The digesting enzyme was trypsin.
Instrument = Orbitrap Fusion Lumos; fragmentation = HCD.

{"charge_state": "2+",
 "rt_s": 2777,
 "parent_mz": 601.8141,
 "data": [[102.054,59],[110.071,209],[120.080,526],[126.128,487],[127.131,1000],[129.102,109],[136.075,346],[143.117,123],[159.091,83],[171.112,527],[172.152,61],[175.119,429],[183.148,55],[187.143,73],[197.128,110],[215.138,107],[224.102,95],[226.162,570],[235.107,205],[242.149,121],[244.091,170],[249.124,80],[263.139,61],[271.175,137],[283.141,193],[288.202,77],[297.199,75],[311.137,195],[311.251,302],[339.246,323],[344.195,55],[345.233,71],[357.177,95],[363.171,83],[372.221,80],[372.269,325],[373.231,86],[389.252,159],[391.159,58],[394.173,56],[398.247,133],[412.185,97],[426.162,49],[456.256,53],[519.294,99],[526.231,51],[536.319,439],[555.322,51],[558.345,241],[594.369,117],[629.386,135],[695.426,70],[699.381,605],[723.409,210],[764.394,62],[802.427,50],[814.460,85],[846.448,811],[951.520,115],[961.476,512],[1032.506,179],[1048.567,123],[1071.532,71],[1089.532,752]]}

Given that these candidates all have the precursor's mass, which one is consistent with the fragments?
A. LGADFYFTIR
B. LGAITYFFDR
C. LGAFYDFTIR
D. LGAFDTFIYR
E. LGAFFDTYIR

The answer is A.

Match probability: 99%
Assigned peaks:
120.080,Imm-F
136.075,Imm-Y
143.117,a2
171.112,b2
175.119,y1
187.143,int TI-CO
197.128,int TI-H2O
215.138,int TI
242.149,b3
244.091,int GAD
249.124,int FT
271.175,y2-NH3
283.141,int FY-CO
288.202,y2
311.137,int FY
357.177,b4
372.221,y3-NH3
389.252,y3
391.159,int GADF
394.173,int YFT-H2O
412.185,int YFT
426.162,int DFY
519.294,y4-NH3
536.319,y4
699.381,y5
846.448,y6
961.476,y7
1032.506,y8
1071.532,y9-H2O
1089.532,y9